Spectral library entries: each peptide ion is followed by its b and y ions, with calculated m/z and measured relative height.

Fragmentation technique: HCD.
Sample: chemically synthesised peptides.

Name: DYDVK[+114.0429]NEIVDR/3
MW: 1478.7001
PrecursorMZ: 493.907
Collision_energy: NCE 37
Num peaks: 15
175.119 63 y1
195.111 2 y3++
279.098 23 b2
290.146 27 y2
373.196 2 y6++
389.214 100 y3
394.124 32 b3
493.193 2 b4
494.265 15 y7++
502.298 65 y4
631.341 25 y5
735.331 2 b5
745.384 62 y6
978.416 2 b7
987.522 13 y7

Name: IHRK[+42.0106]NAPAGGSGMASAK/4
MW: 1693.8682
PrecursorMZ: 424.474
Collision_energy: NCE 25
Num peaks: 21
147.113 14 y1
188.613 8 y4++
218.150 9 y2
251.150 2 b2
254.133 7 y5++
287.168 3 b7+++
305.182 29 y3
326.160 9 y7++
376.219 100 y4
381.722 35 b6++
430.248 9 b7++
465.767 27 b8++
494.278 39 b9++
507.260 31 y5
522.789 54 b10++
564.281 38 y6
566.305 17 b11++
594.815 59 b12++
651.313 14 y7
660.336 7 b13++
762.437 13 b6

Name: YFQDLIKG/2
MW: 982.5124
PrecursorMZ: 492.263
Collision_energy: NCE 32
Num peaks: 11
204.134 100 y2
311.139 30 b2
317.218 26 y3
410.732 4 y7++
430.302 19 y4
439.198 5 b3
545.329 40 y5
554.225 17 b4
667.309 7 b5
673.388 83 y6
820.456 59 y7

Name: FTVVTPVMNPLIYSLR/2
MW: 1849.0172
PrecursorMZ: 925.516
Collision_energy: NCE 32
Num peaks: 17
175.119 5 y1
249.123 13 b2
348.192 9 b3
375.235 2 y3
447.260 4 b4
538.298 7 y4
548.308 3 b5
651.382 3 y5
651.866 6 y11++
702.389 2 y12++
861.519 19 y7
975.562 12 y8
1106.603 14 y9
1205.671 5 y10
1302.724 100 y11
1403.771 36 y12
1502.840 11 y13

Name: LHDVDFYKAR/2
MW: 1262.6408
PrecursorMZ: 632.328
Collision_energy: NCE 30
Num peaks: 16
175.119 6 y1
246.156 3 y2
251.150 58 b2
366.177 22 b3
374.251 3 y3
465.246 4 b4
507.256 5 y8++
537.314 4 y4
575.786 82 y9++
580.273 5 b5
684.383 19 y5
727.341 1 b6
799.410 22 y6
898.478 26 y7
1013.505 100 y8
1150.564 3 y9

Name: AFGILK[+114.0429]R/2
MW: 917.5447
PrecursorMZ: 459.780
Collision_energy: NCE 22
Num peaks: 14
175.119 5 y1
219.113 29 b2
276.134 14 b3
322.216 1 y4++
350.727 10 y5++
389.218 10 b4
417.257 9 y2
424.261 20 y6++
502.302 3 b5
530.341 45 y3
643.425 10 y4
700.446 100 y5
744.440 4 b6
847.515 2 y6

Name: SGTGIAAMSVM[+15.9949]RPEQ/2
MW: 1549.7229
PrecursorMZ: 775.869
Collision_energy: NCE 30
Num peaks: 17
147.076 18 y1
246.108 8 b3
303.130 36 b4
373.172 16 y3
416.214 19 b5
487.251 13 b6
529.273 19 y4
558.288 10 b7
676.308 23 y5
775.377 49 y6
862.409 67 y7
993.449 59 y8
1064.486 71 y9
1135.523 100 y10
1178.566 6 b12
1248.608 8 y11
1305.629 4 y12

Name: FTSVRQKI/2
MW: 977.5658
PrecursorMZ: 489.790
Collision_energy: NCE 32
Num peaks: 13
132.102 4 y1
249.123 20 b2
260.197 4 y2
365.732 10 y6++
416.256 22 y7++
424.243 3 b7++
544.357 9 y4
591.325 4 b5
643.425 12 y5
719.383 6 b6
730.457 100 y6
831.505 44 y7
847.478 9 b7

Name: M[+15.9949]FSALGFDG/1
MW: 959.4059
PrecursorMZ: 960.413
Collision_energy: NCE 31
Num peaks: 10
191.066 8 y2
295.111 100 b2
338.135 10 y3
382.143 46 b3
395.156 7 y4
453.180 41 b4
508.240 16 y5
566.264 13 b5
579.277 5 y6
623.286 13 b6

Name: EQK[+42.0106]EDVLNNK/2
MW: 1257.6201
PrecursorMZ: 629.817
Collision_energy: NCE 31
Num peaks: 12
147.113 47 y1
258.108 12 b2
261.156 64 y2
375.199 96 y3
428.214 19 b3
488.283 97 y4
501.267 24 y8++
587.351 47 y5
702.378 83 y6
771.352 9 b6
831.421 100 y7
1001.526 65 y8